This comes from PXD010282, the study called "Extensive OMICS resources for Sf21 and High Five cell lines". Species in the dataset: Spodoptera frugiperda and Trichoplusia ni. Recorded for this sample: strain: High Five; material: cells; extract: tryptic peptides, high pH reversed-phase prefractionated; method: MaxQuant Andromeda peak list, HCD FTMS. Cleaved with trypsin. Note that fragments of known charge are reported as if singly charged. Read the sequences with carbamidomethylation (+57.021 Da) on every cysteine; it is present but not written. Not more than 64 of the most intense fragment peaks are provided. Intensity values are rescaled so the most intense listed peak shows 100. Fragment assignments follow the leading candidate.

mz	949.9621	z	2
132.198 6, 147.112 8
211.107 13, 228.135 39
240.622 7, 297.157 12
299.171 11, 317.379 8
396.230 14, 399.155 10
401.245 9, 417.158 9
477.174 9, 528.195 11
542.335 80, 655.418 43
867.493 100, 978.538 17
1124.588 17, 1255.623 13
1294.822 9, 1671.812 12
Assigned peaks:
147.112 → y(1)+
542.335 → y(5)+
655.418 → y(6)+
867.493 → y(8)+
1124.588 → y(10)+
1255.623 → y(11)+
1671.812 → y(15)+
228.135 → b(2)+
299.171 → b(3)+
978.538 → y(9)-NH3+
211.107 → b(2)-NH3+
297.157 → int. PQA
417.158 → int. ATDE
Shortlist:
1) VQATDEMEQPDLPQAVK: 0.99
Formula: C80H131N21O30S | Calculated monoisotopic mass: 1897.9091 Da | Explained intensity: 82% | Cleavages seen: 8 of 16 | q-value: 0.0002 | Observed mass: 1897.910 Da | Order not fixed by the main ion series: V1-Q2, T4-E6, E8-Q9, P10-D11, P13-V16